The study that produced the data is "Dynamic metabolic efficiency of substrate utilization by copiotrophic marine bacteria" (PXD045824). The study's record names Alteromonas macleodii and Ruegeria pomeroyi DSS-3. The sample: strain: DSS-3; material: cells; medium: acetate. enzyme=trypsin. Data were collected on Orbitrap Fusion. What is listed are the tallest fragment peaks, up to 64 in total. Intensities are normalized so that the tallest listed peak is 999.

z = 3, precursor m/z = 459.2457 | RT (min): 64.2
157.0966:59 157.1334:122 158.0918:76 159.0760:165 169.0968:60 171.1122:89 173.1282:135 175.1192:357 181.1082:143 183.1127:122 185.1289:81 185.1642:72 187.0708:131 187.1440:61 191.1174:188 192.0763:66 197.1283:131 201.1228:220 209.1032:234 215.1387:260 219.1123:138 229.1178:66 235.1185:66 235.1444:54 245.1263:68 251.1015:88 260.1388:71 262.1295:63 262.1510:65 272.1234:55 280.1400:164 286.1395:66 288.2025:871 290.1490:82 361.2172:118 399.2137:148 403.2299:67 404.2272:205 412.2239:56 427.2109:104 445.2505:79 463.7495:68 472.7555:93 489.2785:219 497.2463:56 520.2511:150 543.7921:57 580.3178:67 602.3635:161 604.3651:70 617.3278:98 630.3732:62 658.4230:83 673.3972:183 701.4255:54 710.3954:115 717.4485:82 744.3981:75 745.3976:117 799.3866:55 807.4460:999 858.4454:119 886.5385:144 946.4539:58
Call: AAFAAHPGHLDLR
Confidence: 0.99
PTMs: none; Chemical formula: C62H94N20O16; Monoisotopic mass: 1374.7157 Da; Intensity explained: 41%; Measured neutral mass: 1374.715 Da; Residues the ladder does not order: G8-L10
Peaks accounted for: 175.1192 -> y1 | 288.2025 -> y2 | 403.2299 -> y3 | 710.3954 -> y6 | 807.4460 -> y7 | 404.2272 -> y7++ | 472.7555 -> y8++ | 543.7921 -> y10++ | 617.3278 -> y11++ | 290.1490 -> b3 | 158.0918 -> y1-NH3 | 463.7495 -> y8-H2O++ | 280.1400 -> int. AAH | 427.2109 -> int. FAAH | 520.2511 -> int. PGHLD